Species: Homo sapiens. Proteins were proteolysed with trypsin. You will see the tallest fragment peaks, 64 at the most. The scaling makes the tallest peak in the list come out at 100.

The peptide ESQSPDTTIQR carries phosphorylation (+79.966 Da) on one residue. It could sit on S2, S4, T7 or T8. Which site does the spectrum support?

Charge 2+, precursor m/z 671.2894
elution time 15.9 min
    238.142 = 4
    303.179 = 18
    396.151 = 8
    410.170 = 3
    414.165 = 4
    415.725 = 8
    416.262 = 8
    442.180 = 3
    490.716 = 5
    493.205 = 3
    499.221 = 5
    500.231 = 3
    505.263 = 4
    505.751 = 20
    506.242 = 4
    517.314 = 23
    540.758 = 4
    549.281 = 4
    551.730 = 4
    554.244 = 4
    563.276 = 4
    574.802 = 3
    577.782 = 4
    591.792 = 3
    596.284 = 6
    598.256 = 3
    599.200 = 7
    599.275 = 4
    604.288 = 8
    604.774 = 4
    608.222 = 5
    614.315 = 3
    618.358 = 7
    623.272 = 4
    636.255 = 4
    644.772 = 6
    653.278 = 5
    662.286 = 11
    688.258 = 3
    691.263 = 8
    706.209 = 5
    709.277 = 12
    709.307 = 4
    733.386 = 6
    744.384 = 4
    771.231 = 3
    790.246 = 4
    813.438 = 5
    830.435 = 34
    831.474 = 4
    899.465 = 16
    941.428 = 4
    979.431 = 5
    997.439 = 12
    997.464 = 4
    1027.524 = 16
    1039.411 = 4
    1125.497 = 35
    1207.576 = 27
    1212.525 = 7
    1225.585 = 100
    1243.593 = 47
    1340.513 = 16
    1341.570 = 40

y8 2+ at 499.221, y8 at 997.439 and y9 at 1125.497: consistent with S4, not with S2. A modification at S4 accounts for y7 2+ at 415.725, y5 at 618.358 and y7 at 830.435, whereas one at T7 does not. There is a fit between y7 2+ at 415.725, y4 at 517.314 and y7 at 830.435 and S4, and none between y7 2+ at 415.725, y4 at 517.314 and y7 at 830.435 and T8. Result: site S4, ESQS(ph)PDTTIQR.

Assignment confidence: confident
Annotated peaks:
303.18,y2
414.17,b4-H3PO4
415.73,y7 2+
416.26,y3
490.72,y8-NH3 2+
499.22,y8 2+
517.31,y4
554.24,y9-H2O 2+
598.26,y10-NH3 2+
618.36,y5
662.29,p-H2O 2+
706.21,b6-H2O
733.39,y6
830.44,y7
899.47,y8-H3PO4
941.43,b9-H3PO4
979.43,y8-H2O
997.44,y8
1027.52,y9-H3PO4
1039.41,b9
1125.50,y9
1212.53,y10
1341.57,p